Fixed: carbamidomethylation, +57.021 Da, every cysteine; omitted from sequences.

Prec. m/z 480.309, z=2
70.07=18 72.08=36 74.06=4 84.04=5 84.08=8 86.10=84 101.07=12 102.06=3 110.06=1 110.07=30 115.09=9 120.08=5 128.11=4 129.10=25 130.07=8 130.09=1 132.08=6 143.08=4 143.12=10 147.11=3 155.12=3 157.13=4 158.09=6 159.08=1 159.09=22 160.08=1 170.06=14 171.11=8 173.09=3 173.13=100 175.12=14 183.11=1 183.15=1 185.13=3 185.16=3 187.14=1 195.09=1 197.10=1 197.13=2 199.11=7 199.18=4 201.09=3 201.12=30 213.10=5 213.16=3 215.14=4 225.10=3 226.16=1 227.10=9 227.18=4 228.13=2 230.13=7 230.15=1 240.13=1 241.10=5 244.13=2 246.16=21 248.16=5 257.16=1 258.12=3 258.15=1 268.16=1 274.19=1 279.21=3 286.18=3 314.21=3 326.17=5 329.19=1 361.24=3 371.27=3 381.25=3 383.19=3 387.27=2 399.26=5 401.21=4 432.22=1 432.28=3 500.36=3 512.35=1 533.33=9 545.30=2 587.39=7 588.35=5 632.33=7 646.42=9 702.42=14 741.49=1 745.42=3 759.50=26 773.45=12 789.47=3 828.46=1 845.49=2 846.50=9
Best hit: TVLLTALTK [secure, 99%]
PTMs: none | Intensity explained: 53% | Observed mass: 958.603 Da | Residues the ladder does not order: T1-V2
Peak assignments:
  147.11 y1 +K
  248.16 y2 +T
  361.24 y3 +L
  432.28 y4 +A
  533.33 y5 +T
  646.42 y6 +L
  759.50 y7 +L
  201.12 b2 +TV
  314.21 b3 +L
  129.10 y1-H2O
  130.09 y1-NH3
  230.15 y2-H2O
  741.49 y7-H2O
  183.11 b2-H2O
  74.06 a1
  173.13 a2
  157.13 int. AL-CO
  173.09 int. TA
  185.13 int. AL
  185.16 int. VL-CO
  187.14 int. LT-CO
  197.13 int. LT-H2O
  199.18 int. LL-CO
  213.16 int. VL
  215.14 int. LT
  227.18 int. LL
  268.16 int. LTA-H2O
  286.18 int. LTA
  399.26 int. LLTA
  72.08 imm. V
  84.08 imm. K-NH3
  86.10 imm. L/I

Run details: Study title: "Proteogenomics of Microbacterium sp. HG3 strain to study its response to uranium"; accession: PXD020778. In terms of species, the sample is from Microbacterium sp. Sample conditions: strain: HG3. Cleavage enzyme: trypsin. MS used: Q Exactive HF.